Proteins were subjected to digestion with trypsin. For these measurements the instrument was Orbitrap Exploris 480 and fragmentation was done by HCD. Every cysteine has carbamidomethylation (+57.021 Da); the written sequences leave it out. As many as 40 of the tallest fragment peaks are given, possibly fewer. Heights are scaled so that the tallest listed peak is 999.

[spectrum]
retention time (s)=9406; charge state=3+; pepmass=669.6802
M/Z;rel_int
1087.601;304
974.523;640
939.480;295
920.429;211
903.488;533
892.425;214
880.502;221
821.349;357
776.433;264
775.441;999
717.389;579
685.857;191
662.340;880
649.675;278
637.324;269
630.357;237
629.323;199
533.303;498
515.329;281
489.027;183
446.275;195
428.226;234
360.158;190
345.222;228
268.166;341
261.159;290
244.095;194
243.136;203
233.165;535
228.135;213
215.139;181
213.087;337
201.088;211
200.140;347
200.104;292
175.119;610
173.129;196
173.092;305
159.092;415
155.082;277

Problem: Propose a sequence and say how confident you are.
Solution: LFEGMDQVLAQLESTGIR
ID confidence: 99%

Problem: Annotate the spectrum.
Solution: 175.119 = y1; 345.222 = y3; 446.275 = y4; 533.303 = y5; 662.340 = y6; 775.441 = y7; 903.488 = y8; 974.523 = y9; 1087.601 = y10; 261.159 = b2; 821.349 = b7; 920.429 = b8; 233.165 = a2; 892.425 = a8; 200.104 = internal AQ; 200.140 = internal QV-CO; 228.135 = internal QV

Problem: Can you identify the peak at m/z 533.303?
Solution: The ion at m/z 533.303 is y5, corresponding to the last 5 residues (STGIR), charge 1+.

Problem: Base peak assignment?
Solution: m/z 775.441: y7, the last 7 residues (LESTGIR), charge 1+.